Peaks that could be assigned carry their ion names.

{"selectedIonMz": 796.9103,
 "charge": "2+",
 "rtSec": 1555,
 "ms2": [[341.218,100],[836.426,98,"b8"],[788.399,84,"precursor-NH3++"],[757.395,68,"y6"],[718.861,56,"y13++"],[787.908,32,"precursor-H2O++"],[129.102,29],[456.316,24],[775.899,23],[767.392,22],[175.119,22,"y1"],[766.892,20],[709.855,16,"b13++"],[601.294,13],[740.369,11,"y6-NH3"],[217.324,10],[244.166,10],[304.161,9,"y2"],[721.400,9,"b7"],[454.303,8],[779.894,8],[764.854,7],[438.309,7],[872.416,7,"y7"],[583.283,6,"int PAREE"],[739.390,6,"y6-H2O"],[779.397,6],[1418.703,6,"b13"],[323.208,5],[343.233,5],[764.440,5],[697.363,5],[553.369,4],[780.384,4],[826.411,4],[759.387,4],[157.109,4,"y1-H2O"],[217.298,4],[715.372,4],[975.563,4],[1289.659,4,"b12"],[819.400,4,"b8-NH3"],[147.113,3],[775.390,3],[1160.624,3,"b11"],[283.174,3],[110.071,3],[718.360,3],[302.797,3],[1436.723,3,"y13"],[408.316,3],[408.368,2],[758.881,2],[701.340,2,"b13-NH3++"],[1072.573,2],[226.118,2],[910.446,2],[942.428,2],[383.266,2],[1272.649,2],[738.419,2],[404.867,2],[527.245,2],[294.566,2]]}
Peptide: RGPLPAEDPAREER [0.90]
Modified residues: none
Theoretical neutral mass: 1591.8067 Da
Share of listed intensity explained: 54%
Backbone bonds with an ion: 6 of 13
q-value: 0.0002
Protein: Plectin (Plec, Q9QXS1)
Location: 130-143
Protein's organism: Mus musculus
Neutral mass: 1591.806 Da
Residues whose order the peaks leave open: G2-E7, P9-R11

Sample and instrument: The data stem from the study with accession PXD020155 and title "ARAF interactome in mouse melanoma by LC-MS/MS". Sample origin: Mus musculus. Recorded for this sample: strain: NRAS-mutated mouse melanoma cells; material: cultured melanoma cells; medium: HAM F-12 with 10% fetal bovine serum; extract: anti-ARAF immunoprecipitation, on-bead tryptic digest. Digestion enzyme: trypsin. The instrument in this experiment was Q Exactive HF-X; ions were fragmented by HCD.